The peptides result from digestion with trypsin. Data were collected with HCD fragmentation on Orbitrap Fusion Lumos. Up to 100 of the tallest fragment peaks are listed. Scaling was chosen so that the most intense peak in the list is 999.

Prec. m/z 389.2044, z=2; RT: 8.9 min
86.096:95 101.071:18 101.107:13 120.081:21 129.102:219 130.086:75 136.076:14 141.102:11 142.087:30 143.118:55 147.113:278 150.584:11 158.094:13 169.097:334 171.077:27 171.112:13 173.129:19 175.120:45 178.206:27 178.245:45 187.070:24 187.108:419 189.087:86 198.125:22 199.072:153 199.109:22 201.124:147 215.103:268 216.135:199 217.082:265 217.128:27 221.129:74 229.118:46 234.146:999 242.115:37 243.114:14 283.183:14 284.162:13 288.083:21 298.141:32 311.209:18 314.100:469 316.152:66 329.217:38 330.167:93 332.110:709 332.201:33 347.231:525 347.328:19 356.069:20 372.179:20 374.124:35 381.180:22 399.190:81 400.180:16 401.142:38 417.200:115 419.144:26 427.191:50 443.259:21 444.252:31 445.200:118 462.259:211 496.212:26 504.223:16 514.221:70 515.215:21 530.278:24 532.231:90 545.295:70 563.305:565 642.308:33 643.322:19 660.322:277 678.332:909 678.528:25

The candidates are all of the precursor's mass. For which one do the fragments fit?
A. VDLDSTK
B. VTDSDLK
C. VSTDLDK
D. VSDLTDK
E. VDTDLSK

Choose E, VDTDLSK.

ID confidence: 0.99
Fragment assignments: 147.11 = y1, 234.15 = y2, 347.23 = y3, 462.26 = y4, 563.31 = y5, 678.33 = y6, 215.10 = b2, 316.15 = b3, 129.10 = y1-H2O, 130.09 = y1-NH3, 216.14 = y2-H2O, 329.22 = y3-H2O, 545.30 = y5-H2O, 660.32 = y6-H2O, 298.14 = b3-H2O, 187.11 = a2, 173.13 = internal LS-CO, 189.09 = internal DT-CO, 199.07 = internal DT-H2O, 201.12 = internal LS, 217.08 = internal DT, 229.12 = internal DL, 314.10 = internal DTD-H2O, 330.17 = internal TDL, 332.11 = internal DTD, 417.20 = internal TDLS, 86.10 = imm. L/I, 101.11 = imm. K